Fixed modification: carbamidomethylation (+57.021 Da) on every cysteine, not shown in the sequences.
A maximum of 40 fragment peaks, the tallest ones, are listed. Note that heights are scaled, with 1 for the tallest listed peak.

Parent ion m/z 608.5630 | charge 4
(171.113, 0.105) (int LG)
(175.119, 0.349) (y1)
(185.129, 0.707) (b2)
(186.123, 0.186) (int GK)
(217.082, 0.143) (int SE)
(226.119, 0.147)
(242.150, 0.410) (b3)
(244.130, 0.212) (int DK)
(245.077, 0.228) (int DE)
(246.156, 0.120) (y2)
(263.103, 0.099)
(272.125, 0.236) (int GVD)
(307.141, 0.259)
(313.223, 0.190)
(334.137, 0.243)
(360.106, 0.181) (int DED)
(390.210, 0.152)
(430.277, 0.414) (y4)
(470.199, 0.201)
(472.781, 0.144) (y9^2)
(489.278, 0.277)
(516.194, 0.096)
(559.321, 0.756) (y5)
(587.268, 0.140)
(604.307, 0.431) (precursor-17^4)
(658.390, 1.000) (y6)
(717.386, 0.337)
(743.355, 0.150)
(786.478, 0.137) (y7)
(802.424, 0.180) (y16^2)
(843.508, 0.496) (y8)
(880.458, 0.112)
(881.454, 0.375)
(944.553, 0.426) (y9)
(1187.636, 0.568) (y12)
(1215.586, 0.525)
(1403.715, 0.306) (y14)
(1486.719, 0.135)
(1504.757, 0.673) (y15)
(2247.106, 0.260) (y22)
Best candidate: ALGVDEDKVTSEGGETGKVEALAR
Confidence in the match: almost certain
Not ruled out: n/a
PTMs: none
Calculated mass: 2430.2238 Da
Intensity explained: 72%
Protein match: ATP-dependent (S)-NAD(P)H-hydrate dehydratase (BJF96_g10130, A0A2J8D5C3)
Protein's organism: Verticillium dahliae

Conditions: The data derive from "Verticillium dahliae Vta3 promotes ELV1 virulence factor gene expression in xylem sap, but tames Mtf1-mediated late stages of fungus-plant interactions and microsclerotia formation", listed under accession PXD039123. This sample is of Verticillium dahliae JR2 origin. The study examines how the transcription factor Vta3 of the tomato wilt fungus Verticillium dahliae controls virulence genes and the regulator Mtf1. For proteomics, GFP-Trap pull-downs from the wild type, a free-GFP strain and a Vta3-GFP strain tested whether Mtf1 co-purifies with Vta3. The sample: strain: JR2; material: mycelium; medium: potato dextrose medium; time: 5 days growth; extract: GFP-Trap pull-down eluate. The protease used was trypsin. Tandem mass spectra were obtained on Q Exactive HF. Processing: isotope clusters collapsed and converted to charge 1; other peaks left as measured.